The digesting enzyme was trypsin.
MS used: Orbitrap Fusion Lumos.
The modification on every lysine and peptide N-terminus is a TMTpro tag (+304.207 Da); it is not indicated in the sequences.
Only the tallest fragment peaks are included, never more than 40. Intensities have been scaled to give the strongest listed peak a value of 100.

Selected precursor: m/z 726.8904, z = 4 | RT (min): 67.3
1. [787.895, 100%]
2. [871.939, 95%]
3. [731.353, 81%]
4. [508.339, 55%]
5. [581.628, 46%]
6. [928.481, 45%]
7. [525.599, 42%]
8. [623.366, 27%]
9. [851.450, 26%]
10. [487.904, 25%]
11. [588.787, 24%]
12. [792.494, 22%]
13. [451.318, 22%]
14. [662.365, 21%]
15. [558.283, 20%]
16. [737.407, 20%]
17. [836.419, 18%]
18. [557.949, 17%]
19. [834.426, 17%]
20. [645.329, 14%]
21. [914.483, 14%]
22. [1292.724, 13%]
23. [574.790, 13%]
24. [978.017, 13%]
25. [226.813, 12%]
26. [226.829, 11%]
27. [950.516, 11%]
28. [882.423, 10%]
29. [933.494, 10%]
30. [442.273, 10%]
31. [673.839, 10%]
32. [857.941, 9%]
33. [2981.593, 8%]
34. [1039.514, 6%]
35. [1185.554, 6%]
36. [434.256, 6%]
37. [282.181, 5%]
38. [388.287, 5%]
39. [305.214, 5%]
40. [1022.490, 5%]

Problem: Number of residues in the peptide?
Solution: 23 residues.

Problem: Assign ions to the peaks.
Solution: 282.181 [LPA internal], 305.214 [tag ion], 442.273 [b1], 451.318 [y1], 487.904 [b12+++], 508.339 [y2], 525.599 [b13+++], 557.949 [b14+++], 558.283 [b14+++ 13C], 581.628 [b15+++], 588.787 [b9++], 623.366 [y3], 645.329 [b10++], 673.839 [b11++], 731.353 [b12++], 737.407 [y4], 787.895 [b13++], 834.426 [y5-NH3], 836.419 [b14++], 851.450 [y5], 871.939 [b15++], 928.481 [b16++], 933.494 [y6-NH3], 950.516 [y6], 978.017 [b17++], 1039.514 [b8]

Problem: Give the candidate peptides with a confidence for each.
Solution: HEGPEGAGHLGDLPALVVNNDGK [0.99]

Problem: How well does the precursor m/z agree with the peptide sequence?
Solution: Taking 726.8919 as the calculated m/z, the error equals -2.1 ppm.

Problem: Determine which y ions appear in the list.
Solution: y1, y2, y3, y4, y5 and y6.

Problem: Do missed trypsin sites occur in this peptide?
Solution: There are none.

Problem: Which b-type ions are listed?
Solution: b1, b8, b9, b10, b11, b12, b13, b14, b15, b16 and b17.